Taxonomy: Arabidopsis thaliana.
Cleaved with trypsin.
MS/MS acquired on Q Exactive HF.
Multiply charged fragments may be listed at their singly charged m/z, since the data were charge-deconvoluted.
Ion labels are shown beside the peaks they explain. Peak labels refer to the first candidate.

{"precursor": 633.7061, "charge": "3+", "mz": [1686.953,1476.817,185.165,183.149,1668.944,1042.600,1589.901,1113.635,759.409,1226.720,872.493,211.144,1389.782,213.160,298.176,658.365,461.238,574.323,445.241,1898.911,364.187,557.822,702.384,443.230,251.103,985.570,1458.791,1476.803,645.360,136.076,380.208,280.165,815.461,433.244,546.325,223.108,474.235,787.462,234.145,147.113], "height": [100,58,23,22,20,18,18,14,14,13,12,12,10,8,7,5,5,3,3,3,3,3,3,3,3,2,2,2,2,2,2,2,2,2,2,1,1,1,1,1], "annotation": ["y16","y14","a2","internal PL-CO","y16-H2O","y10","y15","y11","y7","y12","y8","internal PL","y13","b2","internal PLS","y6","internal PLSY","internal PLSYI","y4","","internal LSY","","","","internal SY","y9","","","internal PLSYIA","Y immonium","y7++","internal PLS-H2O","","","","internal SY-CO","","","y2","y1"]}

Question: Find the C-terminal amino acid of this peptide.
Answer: Lysine, written K.

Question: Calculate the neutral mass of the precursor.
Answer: 1898.096 Da, found by subtracting 1.00728 from the m/z and multiplying the difference by 3.

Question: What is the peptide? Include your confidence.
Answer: LVPLSYIAGLLTGRPNSK (prob. 0.99)